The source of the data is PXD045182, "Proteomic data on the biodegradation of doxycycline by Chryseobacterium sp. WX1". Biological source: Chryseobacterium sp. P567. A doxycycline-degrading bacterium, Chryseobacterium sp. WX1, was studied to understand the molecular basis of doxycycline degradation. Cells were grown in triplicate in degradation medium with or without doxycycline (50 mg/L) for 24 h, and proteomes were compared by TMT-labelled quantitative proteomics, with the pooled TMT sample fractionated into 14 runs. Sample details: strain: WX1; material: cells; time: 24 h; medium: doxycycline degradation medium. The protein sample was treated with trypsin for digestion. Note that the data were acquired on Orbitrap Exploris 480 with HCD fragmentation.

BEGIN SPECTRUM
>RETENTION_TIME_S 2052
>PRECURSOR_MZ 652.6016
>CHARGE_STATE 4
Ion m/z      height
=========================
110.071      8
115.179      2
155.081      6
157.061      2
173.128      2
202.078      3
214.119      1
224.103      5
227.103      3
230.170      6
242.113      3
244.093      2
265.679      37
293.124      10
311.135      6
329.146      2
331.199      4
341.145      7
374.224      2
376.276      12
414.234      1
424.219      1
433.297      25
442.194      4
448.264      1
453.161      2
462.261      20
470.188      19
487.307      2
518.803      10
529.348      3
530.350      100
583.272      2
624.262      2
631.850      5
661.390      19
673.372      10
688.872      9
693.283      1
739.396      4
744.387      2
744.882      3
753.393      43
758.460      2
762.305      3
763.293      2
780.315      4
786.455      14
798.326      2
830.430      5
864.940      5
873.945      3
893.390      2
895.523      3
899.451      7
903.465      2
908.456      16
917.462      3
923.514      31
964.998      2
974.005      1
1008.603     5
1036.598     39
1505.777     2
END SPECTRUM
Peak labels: 530.35 is y3 | 753.39 is b12 2+ | 1036.60 is b8 | 265.68 is y3 2+ | 923.51 is b7 | 433.30 is y2 | 462.26 is b7 2+ | 470.19 is PENE internal | 661.39 is y4 | 908.46 is b16-H2O 2+ | 786.46 is b6 | 376.28 is y1 | 673.37 is b5 | 518.80 is b8 2+ | 688.87 is b11 2+ | 110.07 is immonium H | 341.15 is PEN internal | 230.17 is whole tag | 155.08 is PG internal | 224.10 is PGS-H2O internal | 631.85 is b10 2+ | 864.94 is b15-H2O 2+ | 830.43 is b14 2+ | 1008.60 is a8 | 331.20 is y4 2+ | 895.52 is a7 | 917.46 is b16 2+ | 744.88 is b12-NH3 2+ | 227.10 is PE internal | 873.95 is b15 2+ | 242.11 is PGS internal | 1505.78 is b12 | 965.00 is b17-H2O 2+ | 244.09 is EN internal | 487.31 is b3 | 624.26 is PENEPG internal | 758.46 is a6 | 329.15 is PGSS internal | 744.39 is b12-H2O 2+ | 374.22 is b2 | 974.01 is b17 2+
First choice: [TMT6plex]-SGIGEIHIPENEPGSSIMPGK[TMT6plex]
P(correct): 99%
Theoretical neutral mass: 2606.3780 Da
Error: -0.3 ppm
Share of listed intensity explained: 88%
Bond coverage: 16 of 20
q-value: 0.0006